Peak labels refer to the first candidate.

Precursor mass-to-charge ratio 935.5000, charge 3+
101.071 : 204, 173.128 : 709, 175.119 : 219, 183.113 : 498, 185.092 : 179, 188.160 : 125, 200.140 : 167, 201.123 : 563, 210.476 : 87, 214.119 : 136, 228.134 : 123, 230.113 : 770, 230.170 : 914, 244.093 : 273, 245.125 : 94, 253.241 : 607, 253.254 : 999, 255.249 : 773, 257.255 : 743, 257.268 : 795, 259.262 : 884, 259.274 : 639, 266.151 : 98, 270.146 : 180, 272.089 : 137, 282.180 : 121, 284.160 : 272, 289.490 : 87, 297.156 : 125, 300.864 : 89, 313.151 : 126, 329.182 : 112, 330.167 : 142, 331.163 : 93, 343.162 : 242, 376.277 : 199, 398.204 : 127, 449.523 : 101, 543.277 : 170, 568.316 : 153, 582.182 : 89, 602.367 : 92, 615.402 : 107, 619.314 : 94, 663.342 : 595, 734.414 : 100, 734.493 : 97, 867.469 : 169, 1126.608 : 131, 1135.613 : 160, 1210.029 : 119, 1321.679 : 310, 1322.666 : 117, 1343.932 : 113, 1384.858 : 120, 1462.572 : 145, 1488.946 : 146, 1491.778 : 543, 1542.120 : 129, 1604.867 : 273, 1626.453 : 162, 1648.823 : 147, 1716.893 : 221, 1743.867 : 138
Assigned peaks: y1 at 175.119; y6 at 663.342; y8 at 1135.613; y8^2+ at 568.316; y10 at 1321.679; y12 at 1491.778; y13 at 1604.867; y14^2+ at 867.469; b2 at 201.123; y2-NH3 at 245.125; y14-NH3 at 1716.893; b2-H2O at 183.113; b3-H2O at 284.160; b19-H2O^2+ at 1126.608; a2 at 173.128; internal TTQ-H2O at 313.151; internal TQV at 329.182; internal SIE at 330.167; internal TTQ at 331.163; internal ENV at 343.162; Imm-Q at 101.071; cleaved tag at 230.170
Candidate sequences: {"VTTQVSIENVEIGIADK[TMT6plex]DQTTASR": "90%"}
Mods: a TMT 6/10/11-plex tag on K17 | Elemental formula: C115[13C]4H203N32[15N]O44 | Mass error: +0.6 ppm | Share of listed intensity explained: 39% | Bonds covered: 8 of 23 | Species: Mytilus galloprovincialis | Neutral mass: 2803.478 Da | Order not shown by the fragments: V1-T2, T3-V10, G13-I14, A15-D16, K17-D18, Q19-S23

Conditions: Sample organism: Mytilus galloprovincialis. Sample details: material: oocytes; multiplexed conditions: seawater control, DMSO 1.5 M, ethylene glycol 1.5 M, each cryoprotectant with flash freezing or monitored slow freezing; fraction: 3. Digest: trypsin. The instrument used was LTQ Orbitrap Elite.